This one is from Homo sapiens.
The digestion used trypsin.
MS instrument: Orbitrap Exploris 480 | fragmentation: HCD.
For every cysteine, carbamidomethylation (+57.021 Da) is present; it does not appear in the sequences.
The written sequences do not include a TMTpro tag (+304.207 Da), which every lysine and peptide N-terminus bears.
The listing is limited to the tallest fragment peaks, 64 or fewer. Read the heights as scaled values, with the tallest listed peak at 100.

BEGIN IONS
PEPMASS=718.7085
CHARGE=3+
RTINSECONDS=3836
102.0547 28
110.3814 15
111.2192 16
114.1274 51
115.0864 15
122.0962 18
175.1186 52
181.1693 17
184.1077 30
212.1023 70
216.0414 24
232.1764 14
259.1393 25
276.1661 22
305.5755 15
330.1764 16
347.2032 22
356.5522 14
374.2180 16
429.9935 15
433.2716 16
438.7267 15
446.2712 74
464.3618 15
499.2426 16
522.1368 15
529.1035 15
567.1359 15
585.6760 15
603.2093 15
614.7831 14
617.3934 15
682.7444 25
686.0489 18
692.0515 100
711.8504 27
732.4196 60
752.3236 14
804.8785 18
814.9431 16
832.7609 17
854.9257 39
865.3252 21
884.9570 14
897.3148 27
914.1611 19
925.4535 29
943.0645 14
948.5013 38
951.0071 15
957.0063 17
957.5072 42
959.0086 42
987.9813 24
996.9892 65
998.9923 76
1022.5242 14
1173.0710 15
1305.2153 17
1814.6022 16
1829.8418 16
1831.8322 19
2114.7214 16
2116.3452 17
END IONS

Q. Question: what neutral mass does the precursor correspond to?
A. Multiplying (m/z − 1.00728) by 3 gives a neutral mass of 2153.104 Da.

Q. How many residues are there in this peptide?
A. The peptide has 14 residues.

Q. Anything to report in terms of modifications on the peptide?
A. Yes. Mods: phosphorylation on Y6.

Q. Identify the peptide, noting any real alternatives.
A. GALADY(+79.97)EGKDVATR [99%]

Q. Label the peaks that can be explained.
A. Imm-E (102.0547), y1 (175.1186), Imm-Y(ph) (216.0414), y2-NH3 (259.1393), y2 (276.1661), y3-NH3 (330.1764), y3 (347.2032), b2 (433.2716), y4 (446.2712), b4 (617.3934), prec-H3PO4(3+) (686.0489), y9(2+) (711.8504), b5 (732.4196), y11(2+) (804.8785), b10(2+) (854.9257)

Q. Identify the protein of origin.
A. Zinc finger protein 185 (ZNF185, O15231), residues 403 to 416.